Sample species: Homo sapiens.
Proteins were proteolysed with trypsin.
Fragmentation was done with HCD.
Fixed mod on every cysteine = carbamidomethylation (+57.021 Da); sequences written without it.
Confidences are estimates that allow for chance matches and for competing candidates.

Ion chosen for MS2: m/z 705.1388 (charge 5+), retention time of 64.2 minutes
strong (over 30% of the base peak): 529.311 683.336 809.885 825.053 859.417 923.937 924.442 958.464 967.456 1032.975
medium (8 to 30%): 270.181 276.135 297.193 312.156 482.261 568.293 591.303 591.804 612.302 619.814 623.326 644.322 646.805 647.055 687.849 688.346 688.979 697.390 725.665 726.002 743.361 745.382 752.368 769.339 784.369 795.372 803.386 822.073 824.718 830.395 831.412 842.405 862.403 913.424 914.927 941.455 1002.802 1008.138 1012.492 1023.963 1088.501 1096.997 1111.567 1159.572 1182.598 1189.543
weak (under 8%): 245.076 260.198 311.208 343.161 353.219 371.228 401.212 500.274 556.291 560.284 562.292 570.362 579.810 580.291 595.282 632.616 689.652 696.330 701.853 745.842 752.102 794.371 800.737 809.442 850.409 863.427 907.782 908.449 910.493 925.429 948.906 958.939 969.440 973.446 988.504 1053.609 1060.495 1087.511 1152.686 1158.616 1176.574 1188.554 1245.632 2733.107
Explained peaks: y(4) = 529.311, y(6) = 745.382, y(8) = 988.504, y(10) = 1158.616, y(10)^2+ = 579.810, y(11) = 1245.632, y(11)^2+ = 623.326, y(12)^2+ = 687.849, y(13)^2+ = 752.368, y(14)^2+ = 809.885, y(15)^2+ = 859.417, y(16)^2+ = 923.937, y(17)^2+ = 967.456, y(18)^2+ = 1032.975, y(18)^3+ = 688.979, y(19)^2+ = 1096.997, y(27)^3+ = 1008.138, b(3) = 270.181, b(4) = 371.228, b(5) = 500.274, b(11) = 1111.567, b(11)^2+ = 556.291, b(12) = 1182.598, b(12)^2+ = 591.804, y(7)-18 = 842.405, y(13)-18^2+ = 743.361, y(15)-18^2+ = 850.409, y(16)-18^2+ = 914.927, y(17)-17^2+ = 958.939, y(18)-18^2+ = 1023.963, y(19)-17^2+ = 1088.501, b(4)-18 = 353.219, b(5)-18 = 482.261, int. DE = 245.076, int. FQ = 276.135, int. PAK = 297.193, int. PAKGEE = 612.302, y(12)^2+ 13C = 688.346, y(16)^2+ 13C = 924.442
Interpretation: AVVTEPAKGEEAFQMSEVDEESGLKDSEPERK
Posterior probability: 99%
Modifications: none; Chemical formula: C148H237N39O58S; Mass error: +1.7 ppm; Backbone bonds with an ion: 18 of 31; Source protein: Zinc finger protein 638 (ZNF638, Q14966); Location: 1867-1898; Precursor neutral mass: 3520.658 Da